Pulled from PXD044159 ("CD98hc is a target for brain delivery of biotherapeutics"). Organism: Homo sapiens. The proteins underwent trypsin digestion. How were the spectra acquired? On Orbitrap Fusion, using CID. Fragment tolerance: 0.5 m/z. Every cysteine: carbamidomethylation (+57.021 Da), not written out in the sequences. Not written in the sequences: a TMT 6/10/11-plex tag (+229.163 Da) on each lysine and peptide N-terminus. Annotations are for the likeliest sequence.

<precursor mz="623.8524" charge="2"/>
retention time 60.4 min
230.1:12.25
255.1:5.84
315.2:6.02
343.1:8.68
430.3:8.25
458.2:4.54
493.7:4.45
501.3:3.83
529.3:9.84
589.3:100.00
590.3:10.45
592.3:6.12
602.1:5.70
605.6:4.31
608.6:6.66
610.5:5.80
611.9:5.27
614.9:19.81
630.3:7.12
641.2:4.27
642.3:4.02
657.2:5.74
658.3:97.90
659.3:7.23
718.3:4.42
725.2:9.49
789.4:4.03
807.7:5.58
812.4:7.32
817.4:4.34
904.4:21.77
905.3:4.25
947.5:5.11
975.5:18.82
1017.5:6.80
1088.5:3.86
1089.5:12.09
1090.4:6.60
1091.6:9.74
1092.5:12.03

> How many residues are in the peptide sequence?
The peptide has 9 residues.

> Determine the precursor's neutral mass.
That works out to 1245.690 Da: (m/z − 1.00728) × 2.

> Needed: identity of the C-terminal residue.
The residue is arginine (R).

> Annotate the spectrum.
589.3,y5
658.3,b4
904.4,y8
614.9,prec-H2O^2+
975.5,b7
590.3,y5 iso1
529.3,b3
343.1,b1
430.3,b2
812.4,b6
659.3,b4 iso1
630.3,a4
315.2,a1
255.1,y2-NH3
947.5,a7
718.3,y6
817.4,y7
905.3,y8 iso1
501.3,a3

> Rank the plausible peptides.
#1 LSVEPGYPR, 99%

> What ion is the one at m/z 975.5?
m/z 975.5 represents b7, namely the first 7 residues (LSVEPGY), charge 1+.

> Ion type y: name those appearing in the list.
y5, y6, y7 and y8.

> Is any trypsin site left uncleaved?
Missed sites: 0.